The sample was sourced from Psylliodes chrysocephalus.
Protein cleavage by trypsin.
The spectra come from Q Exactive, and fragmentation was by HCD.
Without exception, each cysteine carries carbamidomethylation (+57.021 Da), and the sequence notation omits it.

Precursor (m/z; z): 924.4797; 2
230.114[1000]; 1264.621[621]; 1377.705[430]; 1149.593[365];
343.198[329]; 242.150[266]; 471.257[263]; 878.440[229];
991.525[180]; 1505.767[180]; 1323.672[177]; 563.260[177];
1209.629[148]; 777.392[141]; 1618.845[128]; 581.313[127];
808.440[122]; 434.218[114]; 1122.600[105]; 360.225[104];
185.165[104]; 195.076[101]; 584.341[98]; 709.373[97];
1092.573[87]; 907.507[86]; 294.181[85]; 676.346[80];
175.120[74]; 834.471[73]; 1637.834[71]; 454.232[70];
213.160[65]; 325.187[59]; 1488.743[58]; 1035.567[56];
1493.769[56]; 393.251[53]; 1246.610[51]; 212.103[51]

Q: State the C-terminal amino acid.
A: Arginine (R)

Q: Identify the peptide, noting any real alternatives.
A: {"TQLQIDGTLTTIEMQR": "almost certain"}

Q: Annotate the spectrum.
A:
175.120 → y_1+
212.103 → b_2-H2O+
230.114 → b_2+
242.150 → internal QL
325.187 → b_3-H2O+
343.198 → b_3+
434.218 → y_3+
454.232 → b_4-NH3+
471.257 → b_4+
563.260 → y_4+
584.341 → b_5+
676.346 → y_5+
777.392 → y_6+
878.440 → y_7+
991.525 → y_8+
1092.573 → y_9+
1149.593 → y_10+
1246.610 → y_11-H2O+
1264.621 → y_11+
1377.705 → y_12+
1488.743 → y_13-NH3+
1505.767 → y_13+
1618.845 → y_14+